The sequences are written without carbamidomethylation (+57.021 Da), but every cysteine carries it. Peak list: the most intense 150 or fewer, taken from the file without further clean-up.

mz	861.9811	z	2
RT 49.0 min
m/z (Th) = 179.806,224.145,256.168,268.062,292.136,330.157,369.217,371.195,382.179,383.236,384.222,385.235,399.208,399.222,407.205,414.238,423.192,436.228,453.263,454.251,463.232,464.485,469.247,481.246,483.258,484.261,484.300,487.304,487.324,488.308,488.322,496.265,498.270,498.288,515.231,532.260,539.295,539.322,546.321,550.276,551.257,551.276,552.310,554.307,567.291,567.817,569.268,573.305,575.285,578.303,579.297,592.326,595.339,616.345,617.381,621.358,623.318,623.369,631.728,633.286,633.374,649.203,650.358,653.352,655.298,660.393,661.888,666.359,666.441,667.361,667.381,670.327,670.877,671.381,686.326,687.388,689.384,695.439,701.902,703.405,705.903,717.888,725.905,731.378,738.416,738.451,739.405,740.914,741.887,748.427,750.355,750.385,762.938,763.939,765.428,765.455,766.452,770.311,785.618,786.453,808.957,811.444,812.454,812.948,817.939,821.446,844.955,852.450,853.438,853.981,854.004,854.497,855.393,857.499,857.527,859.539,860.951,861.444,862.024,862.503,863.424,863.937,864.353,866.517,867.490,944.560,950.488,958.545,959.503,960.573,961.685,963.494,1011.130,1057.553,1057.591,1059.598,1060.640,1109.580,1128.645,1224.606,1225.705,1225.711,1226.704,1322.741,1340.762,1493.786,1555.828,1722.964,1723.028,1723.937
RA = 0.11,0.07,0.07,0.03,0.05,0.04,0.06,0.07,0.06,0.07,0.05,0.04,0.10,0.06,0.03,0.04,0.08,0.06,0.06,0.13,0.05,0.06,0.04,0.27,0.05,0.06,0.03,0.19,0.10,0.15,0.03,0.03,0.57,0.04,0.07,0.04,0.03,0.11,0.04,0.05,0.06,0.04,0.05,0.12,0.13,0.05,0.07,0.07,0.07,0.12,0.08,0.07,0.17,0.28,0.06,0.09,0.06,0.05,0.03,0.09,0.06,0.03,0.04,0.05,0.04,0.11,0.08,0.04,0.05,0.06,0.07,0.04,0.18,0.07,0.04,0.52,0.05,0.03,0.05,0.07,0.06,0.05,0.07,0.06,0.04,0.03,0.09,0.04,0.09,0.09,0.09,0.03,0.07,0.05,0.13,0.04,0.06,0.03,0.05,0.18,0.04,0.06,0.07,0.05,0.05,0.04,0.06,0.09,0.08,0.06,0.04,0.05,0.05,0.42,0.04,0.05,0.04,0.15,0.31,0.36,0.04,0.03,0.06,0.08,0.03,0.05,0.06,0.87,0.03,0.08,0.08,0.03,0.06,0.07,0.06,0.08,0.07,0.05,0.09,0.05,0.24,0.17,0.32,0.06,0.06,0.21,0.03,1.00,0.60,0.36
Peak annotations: y4+ 487.304, y5+ +E 616.345, y6+ +A 687.388, y7+ +V 786.453, y8+ +A 857.499, y9+ +T 958.545, y10+ +V 1057.591, y11+ +A 1128.645, y12+ +P 1225.705, y16++ 812.454, b3+ +VVG 256.168, b4+ +Q 384.222, b5+ +N 498.270, b7+ +PA 666.359, b8+ +V 765.428, y13-NH3+ 1322.741, y14-NH3++ 725.905, b5-NH3+ 481.246, b6-NH3+ 578.303, precursor+ 1722.964, int. PAVT 369.217, int. AVAE 371.195, int. PAVTAV 539.322, y12+ iso1 1226.704
Suggested sequence: VVGQNPAVTAVAEAIQR
Confidence: very strong
Monoisotopic mass: 1721.9424 Da
Mass error: +3.0 ppm
Explained intensity: 38%
Bond coverage: 12 of 16
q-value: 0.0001
Measured neutral mass: 1721.948 Da

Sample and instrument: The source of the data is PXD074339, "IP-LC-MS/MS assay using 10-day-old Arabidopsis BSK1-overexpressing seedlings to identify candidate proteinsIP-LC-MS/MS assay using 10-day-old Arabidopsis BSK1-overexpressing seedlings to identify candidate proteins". The sample was obtained from Arabidopsis thaliana. The sample: material: seedlings; time: 10 days; extract: anti-GFP immunoprecipitation. Proteins were cut into peptides with trypsin. Instrument: timsTOF Pro; fragmentation: CID.